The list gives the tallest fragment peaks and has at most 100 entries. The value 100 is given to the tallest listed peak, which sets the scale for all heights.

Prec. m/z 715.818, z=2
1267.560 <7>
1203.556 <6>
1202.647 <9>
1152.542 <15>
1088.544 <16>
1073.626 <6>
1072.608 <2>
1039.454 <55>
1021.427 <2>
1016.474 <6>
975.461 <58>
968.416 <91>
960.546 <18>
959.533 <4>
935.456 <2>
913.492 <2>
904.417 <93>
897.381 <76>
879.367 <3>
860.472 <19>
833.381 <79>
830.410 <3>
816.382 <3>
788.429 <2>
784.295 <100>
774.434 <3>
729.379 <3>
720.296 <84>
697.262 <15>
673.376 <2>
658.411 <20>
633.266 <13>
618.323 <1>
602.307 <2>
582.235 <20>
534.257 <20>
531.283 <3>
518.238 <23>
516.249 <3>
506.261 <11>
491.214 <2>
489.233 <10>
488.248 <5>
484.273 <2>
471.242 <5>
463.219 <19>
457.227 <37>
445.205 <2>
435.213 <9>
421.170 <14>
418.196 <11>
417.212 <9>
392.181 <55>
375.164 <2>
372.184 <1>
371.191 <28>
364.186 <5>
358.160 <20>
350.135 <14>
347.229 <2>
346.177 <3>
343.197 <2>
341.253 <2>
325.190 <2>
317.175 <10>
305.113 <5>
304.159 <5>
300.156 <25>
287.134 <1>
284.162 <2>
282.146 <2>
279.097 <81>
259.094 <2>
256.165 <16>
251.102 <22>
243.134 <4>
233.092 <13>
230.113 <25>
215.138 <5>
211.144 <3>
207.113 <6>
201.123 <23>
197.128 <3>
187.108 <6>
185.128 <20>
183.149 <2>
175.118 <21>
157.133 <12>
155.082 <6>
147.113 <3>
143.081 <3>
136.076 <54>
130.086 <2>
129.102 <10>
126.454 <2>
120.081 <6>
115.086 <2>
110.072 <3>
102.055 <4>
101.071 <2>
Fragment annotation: 175.12: y1; 304.16: y2; 582.24: y4; 697.26: y5; 784.30: y6; 897.38: y7; 968.42: y8; 1039.45: y9; 1152.54: y10; 1267.56: y11; 279.10: b2; 392.18: b3; 463.22: b4; 534.26: b5; 287.13: y2-NH3; 518.24: y4-CH4SO; 633.27: y5-CH4SO; 720.30: y6-CH4SO; 833.38: y7-CH4SO; 879.37: y7-H2O; 904.42: y8-CH4SO; 1088.54: y10-CH4SO; 445.21: b4-H2O; 516.25: b5-H2O; 251.10: a2; 364.19: a3; 506.26: a5; 115.09: AA-CO internal; 143.08: AA internal; 157.13: LA-CO internal; 185.13: LA internal; 201.12: IS internal; 256.17: LAA internal; 300.16: DLA internal; 343.20: AAIS internal; 371.19: DLAA internal; 102.06: imm E; 136.08: imm Y
Proposed peptide: YDLAAISDMM[Oxidation]ER - about even; YDLAAISDM[Oxidation]MER - about even
Precursor neutral mass: 1429.621 Da
Probably mixed in: VEEIVSDPTLSLK [z=2] - 147.11: y1; 347.23: y3; 358.16: b3; 471.24: b4; 658.41: y6; 860.47: y8; 959.53: y9

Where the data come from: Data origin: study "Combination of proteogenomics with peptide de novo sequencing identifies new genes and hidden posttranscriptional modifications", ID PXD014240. The specimen is from Sordaria macrospora. The sample: strain: R19027 (wild type); genotype: wild type; genome: PRJNA391581; material: mycelium; time: 7 days; medium: BMM liquid medium; method: trypsin digestion, pH 8. enzyme=trypsin.